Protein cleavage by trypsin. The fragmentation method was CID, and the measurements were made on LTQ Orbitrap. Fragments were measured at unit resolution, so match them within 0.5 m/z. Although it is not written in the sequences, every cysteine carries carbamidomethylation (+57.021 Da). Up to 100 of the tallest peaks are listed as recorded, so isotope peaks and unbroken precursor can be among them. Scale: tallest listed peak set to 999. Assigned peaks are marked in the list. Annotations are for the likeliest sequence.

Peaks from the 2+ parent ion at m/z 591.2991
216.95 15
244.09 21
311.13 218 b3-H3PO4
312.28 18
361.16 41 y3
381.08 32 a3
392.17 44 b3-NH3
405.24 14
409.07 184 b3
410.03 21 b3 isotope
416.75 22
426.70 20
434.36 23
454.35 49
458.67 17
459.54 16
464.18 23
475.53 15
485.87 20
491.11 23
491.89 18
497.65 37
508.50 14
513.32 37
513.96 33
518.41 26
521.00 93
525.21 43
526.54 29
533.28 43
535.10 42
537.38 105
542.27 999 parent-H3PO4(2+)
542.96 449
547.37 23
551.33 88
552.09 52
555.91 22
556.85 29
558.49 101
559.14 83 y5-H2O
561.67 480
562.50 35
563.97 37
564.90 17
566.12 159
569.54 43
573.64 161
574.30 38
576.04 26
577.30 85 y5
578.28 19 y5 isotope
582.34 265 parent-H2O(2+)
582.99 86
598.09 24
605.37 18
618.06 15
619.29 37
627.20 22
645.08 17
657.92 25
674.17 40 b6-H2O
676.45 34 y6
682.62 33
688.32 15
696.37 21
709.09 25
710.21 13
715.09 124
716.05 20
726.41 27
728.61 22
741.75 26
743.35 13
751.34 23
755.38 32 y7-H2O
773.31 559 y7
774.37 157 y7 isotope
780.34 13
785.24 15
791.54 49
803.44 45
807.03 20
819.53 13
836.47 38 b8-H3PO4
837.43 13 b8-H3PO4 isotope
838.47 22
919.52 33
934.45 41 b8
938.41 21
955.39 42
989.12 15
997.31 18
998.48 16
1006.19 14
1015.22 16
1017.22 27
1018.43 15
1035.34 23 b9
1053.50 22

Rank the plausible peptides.
#1 ART[+79.9663]PVSELTK - 99%

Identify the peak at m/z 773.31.
The peak at m/z 773.31 comes from y7, that is, the last 7 residues (PVSELTK), charge 1+.

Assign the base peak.
Peak at m/z 542.27, assigned parent-H3PO4(2+): the whole peptide after loss of phosphoric acid.